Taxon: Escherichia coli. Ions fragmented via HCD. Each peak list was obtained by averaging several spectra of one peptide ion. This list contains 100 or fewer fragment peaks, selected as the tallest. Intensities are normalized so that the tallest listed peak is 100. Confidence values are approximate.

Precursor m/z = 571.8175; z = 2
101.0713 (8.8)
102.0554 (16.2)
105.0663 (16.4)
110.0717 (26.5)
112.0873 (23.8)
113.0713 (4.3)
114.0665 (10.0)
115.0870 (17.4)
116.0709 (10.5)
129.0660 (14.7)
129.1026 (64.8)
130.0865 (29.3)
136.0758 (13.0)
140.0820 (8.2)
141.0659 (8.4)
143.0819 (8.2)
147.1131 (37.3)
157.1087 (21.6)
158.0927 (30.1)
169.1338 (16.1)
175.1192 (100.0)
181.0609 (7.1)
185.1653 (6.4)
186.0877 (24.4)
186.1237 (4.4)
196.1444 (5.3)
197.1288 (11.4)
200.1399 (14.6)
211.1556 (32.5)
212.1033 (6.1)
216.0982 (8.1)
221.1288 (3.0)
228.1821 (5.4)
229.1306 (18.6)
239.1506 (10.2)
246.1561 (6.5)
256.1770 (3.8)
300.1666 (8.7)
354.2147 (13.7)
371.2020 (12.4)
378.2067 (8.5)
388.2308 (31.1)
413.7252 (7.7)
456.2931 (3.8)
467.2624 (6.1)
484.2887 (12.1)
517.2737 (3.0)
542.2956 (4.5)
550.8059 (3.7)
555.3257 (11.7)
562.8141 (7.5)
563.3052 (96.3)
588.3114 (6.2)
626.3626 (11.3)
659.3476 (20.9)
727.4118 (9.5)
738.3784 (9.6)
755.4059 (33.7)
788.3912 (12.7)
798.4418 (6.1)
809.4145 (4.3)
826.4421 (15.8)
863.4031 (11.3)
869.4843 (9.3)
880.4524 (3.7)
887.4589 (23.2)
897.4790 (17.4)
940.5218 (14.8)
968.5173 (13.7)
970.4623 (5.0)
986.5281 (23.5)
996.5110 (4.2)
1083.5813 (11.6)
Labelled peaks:
* 175.1192 = y1+
* 246.1561 = y2+
* 388.2308 = y4+
* 517.2737 = y5+
* 588.3114 = y6+
* 659.3476 = y7+
* 788.3912 = y8+
* 887.4589 = y9+
* 986.5281 = y10+
* 256.1770 = b2+
* 484.2887 = b4+
* 555.3257 = b5+
* 626.3626 = b6+
* 755.4059 = b7+
* 378.2067 = b7++
* 826.4421 = b8+
* 413.7252 = b8++
* 897.4790 = b9+
* 968.5173 = b10+
* 157.1087 = y1-H2O+
* 158.0927 = y1-NH3+
* 229.1306 = y2-NH3+
* 300.1666 = y3-NH3+
* 371.2020 = y4-NH3+
* 239.1506 = b2-NH3+
* 467.2624 = b4-NH3+
* 738.3784 = b7-NH3+
* 809.4145 = b8-NH3+
* 880.4524 = b9-NH3+
* 228.1821 = a2+
* 456.2931 = a4+
* 727.4118 = a7+
* 798.4418 = a8+
* 869.4843 = a9+
* 940.5218 = a10+
* 562.8141 = precursor-H2O++
* 563.3052 = precursor-NH3++
* 115.0870 = internal-AA-CO
* 143.0819 = internal-AA
* 102.0554 = immonium E
* 112.0873 = immonium R-NH3
Proposed peptide: RVVEAAEAAAR (0.99)
Modifications: none; Elemental formula: C47H83N17O16; Share of listed intensity explained: 61%